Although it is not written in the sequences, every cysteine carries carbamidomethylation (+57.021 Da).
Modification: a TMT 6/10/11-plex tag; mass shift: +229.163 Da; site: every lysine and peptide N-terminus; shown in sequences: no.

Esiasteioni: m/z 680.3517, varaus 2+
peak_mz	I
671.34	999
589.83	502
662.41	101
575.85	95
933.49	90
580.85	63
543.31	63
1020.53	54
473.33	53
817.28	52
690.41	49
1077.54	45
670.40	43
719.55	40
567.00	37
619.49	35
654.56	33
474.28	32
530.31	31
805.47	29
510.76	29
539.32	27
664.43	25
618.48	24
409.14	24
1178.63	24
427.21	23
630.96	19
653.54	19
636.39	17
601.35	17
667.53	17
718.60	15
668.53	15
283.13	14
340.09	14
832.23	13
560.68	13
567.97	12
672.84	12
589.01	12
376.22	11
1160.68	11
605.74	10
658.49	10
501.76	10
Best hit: SLIFDQSGTY
Match confidence: very strong, 99%
Next best: none close
Molecular formula: C59[13C]4H95N12[15N]O20 | Matched intensity: 55% | Protein match: Pre-mRNA-processing factor 19 (Prpf19, Q9JMJ4) | Taxon: Rattus norvegicus | Peptide ends: one end was not made by the enzyme
Identified fragments:
| m/z | ion |
|---|---|
| 283.13 | y2 |
| 340.09 | y3 |
| 409.14 | y4-H2O |
| 427.21 | y4 |
| 543.31 | b3 |
| 662.41 | a4 |
| 671.34 | parent-H2O 2+ |
| 690.41 | b4 |
| 805.47 | b5 |
| 817.28 | y7 |
| 933.49 | b6 |
| 1020.53 | b7 |
| 1077.54 | b8 |
| 1178.63 | b9 |

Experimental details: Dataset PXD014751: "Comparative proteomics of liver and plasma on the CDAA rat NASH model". Sample from Rattus norvegicus. Sample details: strain: Han Wistar (RjHan:WI); time: 12 weeks on diet; diet: CDAA and CSAA animals mixed in one TMT plex. enzyme=trypsin. Acquisition details: instrument Orbitrap Fusion Lumos, fragmentation CID. Fragment m/z values are accurate only to about 0.5.